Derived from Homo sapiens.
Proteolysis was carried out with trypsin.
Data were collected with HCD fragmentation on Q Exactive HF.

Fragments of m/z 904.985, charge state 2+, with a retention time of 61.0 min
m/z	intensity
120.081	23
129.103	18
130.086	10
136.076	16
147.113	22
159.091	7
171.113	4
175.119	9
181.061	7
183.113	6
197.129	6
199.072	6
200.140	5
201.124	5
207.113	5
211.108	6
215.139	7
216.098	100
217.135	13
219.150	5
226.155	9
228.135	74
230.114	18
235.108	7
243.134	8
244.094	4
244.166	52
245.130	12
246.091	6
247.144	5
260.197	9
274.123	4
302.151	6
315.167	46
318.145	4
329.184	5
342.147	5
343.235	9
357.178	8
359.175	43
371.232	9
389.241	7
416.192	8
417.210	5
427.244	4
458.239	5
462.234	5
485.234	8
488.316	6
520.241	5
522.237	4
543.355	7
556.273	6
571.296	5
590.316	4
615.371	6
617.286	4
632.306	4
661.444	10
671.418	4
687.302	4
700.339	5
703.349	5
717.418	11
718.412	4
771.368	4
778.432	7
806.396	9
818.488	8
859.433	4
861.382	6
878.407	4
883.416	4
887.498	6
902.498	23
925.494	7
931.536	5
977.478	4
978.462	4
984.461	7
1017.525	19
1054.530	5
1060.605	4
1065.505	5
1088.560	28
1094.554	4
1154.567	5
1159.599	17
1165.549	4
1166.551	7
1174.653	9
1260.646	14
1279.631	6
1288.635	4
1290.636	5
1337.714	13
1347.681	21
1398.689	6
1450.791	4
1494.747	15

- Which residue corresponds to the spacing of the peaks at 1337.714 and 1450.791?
  The step is 113.077; leucine or isoleucine (L/I) has residue mass 113.084 and matches it.

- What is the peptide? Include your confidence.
  INMLYNELFQSLVPK (confidence 0.99)

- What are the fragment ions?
    120.081 imm. F
  129.103 y1-H2O
  130.086 y1-NH3
  136.076 imm. Y
  147.113 y1
  200.140 a2
  211.108 b2-NH3
  226.155 y2-H2O
  228.135 b2
  244.166 y2
  329.184 internal-QSL
  342.147 b3-NH3
  343.235 y3
  357.178 internal-NEL
  359.175 b3
  520.241 internal-LYNE
  522.237 internal-NMLY
  543.355 y5
  861.382 b7-NH3
  878.407 b7
  1060.605 y9
  1174.653 y10
  1337.714 y11
  1450.791 y12